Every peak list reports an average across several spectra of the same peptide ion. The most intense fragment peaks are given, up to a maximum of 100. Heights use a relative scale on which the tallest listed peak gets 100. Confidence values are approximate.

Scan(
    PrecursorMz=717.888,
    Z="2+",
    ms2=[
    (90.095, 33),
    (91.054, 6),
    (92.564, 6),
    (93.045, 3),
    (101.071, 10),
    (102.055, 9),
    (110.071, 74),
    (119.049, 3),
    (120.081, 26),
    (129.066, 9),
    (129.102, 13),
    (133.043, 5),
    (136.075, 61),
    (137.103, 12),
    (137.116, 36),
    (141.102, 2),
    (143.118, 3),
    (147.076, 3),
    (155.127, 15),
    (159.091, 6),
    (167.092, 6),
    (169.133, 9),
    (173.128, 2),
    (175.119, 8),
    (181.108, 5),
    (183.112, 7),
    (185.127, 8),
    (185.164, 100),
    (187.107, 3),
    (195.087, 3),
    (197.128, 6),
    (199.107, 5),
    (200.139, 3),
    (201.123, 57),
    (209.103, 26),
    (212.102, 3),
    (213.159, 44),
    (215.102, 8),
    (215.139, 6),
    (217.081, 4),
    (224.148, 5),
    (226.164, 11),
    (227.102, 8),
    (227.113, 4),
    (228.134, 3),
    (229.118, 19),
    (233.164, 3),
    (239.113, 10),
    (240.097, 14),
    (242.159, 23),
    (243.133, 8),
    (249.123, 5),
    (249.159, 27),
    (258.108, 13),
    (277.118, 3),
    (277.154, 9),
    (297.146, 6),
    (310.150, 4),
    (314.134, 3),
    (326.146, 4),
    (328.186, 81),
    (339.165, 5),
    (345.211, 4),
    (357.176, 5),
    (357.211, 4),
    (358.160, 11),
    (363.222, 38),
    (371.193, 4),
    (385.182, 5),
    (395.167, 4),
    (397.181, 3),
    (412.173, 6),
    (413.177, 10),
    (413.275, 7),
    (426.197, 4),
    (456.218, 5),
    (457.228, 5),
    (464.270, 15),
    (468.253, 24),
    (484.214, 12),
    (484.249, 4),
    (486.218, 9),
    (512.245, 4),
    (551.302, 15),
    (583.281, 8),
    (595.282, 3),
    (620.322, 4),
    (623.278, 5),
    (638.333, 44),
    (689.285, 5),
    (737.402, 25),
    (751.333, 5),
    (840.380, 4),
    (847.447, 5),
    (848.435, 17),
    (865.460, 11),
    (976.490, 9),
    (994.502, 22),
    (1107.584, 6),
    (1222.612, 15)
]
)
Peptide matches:
1) LVDIEQVSSTHAK[Label:13C(6)15N(2)] (0.99)
Modified residues: a heavy SILAC label on K13
Formula: C55[13C]6H103N15[15N]2O22
Calculated monoisotopic mass: 1433.7606 Da
Intensity explained: 65%
Source protein: DNA-directed RNA polymerase subunit alpha (rpoA, P0A7Z4)
Ions assigned: [(101.071, "imm(Q)"), (102.055, "imm(E)"), (110.071, "imm(H)"), (137.116, "y1-H2O"), (155.127, "y1"), (181.108, "internal HA-CO"), (185.164, "a2"), (187.107, "internal VS"), (200.139, "internal QV-CO"), (201.123, "internal DI-CO"), (209.103, "internal HA"), (213.159, "b2"), (215.102, "internal VD"), (215.139, "internal IE-CO"), (226.164, "y2"), (228.134, "internal QV"), (229.118, "internal DI"), (239.113, "internal TH"), (240.097, "internal EQ-H2O"), (243.133, "internal IE"), (258.108, "internal EQ"), (310.150, "internal THA"), (326.146, "internal STH"), (328.186, "b3"), (339.165, "internal EQV-H2O"), (345.211, "y3-H2O"), (357.176, "internal EQV"), (358.160, "internal DIE"), (363.222, "y3"), (371.193, "internal IEQ"), (397.181, "internal STHA"), (413.177, "internal SSTH"), (457.228, "internal VDIE"), (464.270, "y4"), (486.218, "internal DIEQ"), (551.302, "y5"), (620.322, "y6-H2O"), (638.333, "y6"), (737.402, "y7"), (847.447, "y8-H2O"), (848.435, "y8-NH3"), (865.460, "y8"), (976.490, "y9-H2O"), (994.502, "y9"), (1107.584, "y10"), (1222.612, "y11")]

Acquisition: The material is from Escherichia coli. Note that fragmentation was by HCD.